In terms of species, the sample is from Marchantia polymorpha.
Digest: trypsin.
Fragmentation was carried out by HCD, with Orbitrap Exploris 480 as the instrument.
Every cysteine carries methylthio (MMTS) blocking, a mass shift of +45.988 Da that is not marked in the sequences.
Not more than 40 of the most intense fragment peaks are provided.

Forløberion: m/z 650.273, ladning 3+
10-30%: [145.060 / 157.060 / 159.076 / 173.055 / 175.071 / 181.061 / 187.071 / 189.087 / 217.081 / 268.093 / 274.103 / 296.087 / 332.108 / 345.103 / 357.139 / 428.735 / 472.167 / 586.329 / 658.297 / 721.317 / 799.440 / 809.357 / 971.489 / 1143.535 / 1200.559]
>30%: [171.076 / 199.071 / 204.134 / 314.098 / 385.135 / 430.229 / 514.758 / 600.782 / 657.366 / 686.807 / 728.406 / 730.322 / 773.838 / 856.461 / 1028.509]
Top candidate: ESDASSGDGDGDGAAARPEGK
Posterior probability: 99%
Formula: C74H117N25O37
Calculated mass: 1947.8042 Da
Bonds covered: 17 of 20
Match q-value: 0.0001
Ion assignments: {"204.134": "y2", "430.229": "y4", "586.329": "y5", "657.366": "y6", "728.406": "y7", "799.440": "y8", "856.461": "y9", "428.735": "y9²⁺", "971.489": "y10", "1028.509": "y11", "514.758": "y11²⁺", "1143.535": "y12", "1200.559": "y13", "600.782": "y13²⁺", "658.297": "y14²⁺", "686.807": "y15²⁺", "730.322": "y16²⁺", "773.838": "y17²⁺", "809.357": "y18²⁺", "217.081": "b2", "332.108": "b3", "721.317": "y16-H2O²⁺", "199.071": "b2-H2O", "314.098": "b3-H2O", "385.135": "b4-H2O", "472.167": "b5-H2O", "189.087": "a2", "145.060": "internal SG", "157.060": "internal SS-H2O", "159.076": "internal AS", "173.055": "internal GD", "175.071": "internal SS", "187.071": "internal DA", "274.103": "internal SDA", "345.103": "internal GDGD"}